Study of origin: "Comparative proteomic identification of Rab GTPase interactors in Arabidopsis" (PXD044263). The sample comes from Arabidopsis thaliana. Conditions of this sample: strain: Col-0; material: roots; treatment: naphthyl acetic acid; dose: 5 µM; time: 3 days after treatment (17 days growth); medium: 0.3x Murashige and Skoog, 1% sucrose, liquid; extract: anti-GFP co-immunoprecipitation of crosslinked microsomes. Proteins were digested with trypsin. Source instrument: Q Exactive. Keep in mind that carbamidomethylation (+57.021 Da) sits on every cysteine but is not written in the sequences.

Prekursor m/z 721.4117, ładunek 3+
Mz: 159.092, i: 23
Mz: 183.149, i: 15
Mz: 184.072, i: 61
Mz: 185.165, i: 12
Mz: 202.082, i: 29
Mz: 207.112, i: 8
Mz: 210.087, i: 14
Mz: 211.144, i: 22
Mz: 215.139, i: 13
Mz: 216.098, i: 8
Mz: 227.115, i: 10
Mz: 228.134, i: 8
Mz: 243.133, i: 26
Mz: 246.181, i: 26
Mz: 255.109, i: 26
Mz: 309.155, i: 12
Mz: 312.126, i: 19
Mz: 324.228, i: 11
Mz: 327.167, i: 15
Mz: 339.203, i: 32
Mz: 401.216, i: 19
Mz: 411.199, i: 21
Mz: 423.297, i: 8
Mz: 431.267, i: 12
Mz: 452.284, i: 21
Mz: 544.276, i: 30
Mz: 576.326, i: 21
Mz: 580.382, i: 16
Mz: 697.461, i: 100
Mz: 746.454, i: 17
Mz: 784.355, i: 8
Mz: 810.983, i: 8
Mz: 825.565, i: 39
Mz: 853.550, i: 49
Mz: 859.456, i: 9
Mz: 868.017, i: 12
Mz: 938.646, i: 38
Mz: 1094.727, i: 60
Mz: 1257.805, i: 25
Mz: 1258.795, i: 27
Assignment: GGSAGVIESFYGVIKPIQIVK (prob. 0.90)
Modifications: none | Error: -0.7 ppm | Explained intensity: 64% | Backbone bonds with an ion: 9 of 20 | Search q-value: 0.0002 | Neutral mass: 2161.213 Da | Stretches of unproven order: G1-S3, A4-I7, S9-F10, G12-V13, P16-I19, V20-K21
Fragment assignments:
ion	m/z
y6	697.46
b3-18	184.07
y10	1094.73
y7	825.57
y8	938.65
int. PIQ	339.20
b3	202.08
b4-18	255.11
y2	246.18
int. IE	243.13
y11	1257.81
int. PI	211.14
b6-18	411.20
b5-18	312.13
y13^2	746.45
int. PI-28	183.15
int. IE-28	215.14
int. AGV	228.13
int. GSA	216.10
y14^2	810.98